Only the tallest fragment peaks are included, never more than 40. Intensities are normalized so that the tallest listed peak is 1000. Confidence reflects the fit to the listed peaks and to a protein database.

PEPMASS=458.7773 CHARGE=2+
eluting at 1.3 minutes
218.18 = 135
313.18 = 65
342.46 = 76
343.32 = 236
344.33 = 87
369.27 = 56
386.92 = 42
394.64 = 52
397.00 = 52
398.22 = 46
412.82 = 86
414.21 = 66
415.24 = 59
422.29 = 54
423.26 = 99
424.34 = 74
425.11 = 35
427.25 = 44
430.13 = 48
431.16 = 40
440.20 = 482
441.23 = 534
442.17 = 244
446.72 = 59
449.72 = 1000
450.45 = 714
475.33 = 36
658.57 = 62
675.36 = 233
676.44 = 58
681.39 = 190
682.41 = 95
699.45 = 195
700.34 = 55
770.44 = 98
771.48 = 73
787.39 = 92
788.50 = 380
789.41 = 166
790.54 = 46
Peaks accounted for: 449.72 is p-H2O++, 788.50 is y7, 675.36 is y6, 699.45 is b6, 681.39 is b6-H2O, 789.41 is y7 isotope, 218.18 is y2, 770.44 is b7, 313.18 is b3, 676.44 is y6 isotope, 700.34 is b6 isotope, 475.33 is y4
Possible identities:
- KLAEKEAK, probability 0.99
Modified residues: none | Explained intensity: 42% | Protein: Lysine--tRNA ligase (Kars1, Q99MN1) | Protein positions: 31-38 | Stretches of unproven order: K5-E6

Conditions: The sample was sourced from Mus musculus. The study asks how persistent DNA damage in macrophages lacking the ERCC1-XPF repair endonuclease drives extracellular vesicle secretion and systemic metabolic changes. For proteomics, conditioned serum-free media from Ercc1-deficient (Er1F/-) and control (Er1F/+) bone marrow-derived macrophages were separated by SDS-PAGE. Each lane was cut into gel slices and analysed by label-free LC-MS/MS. Conditions of this sample: run type: fraction series; material: bone marrow-derived macrophage conditioned medium; medium: serum-free medium; time: 24 hours culture; extract: SDS-PAGE gel slices, in-gel trypsin digest. The protein sample was treated with trypsin for digestion. What were the spectra measured on? LTQ Orbitrap. Expect fragment mass errors of up to 0.5 m/z.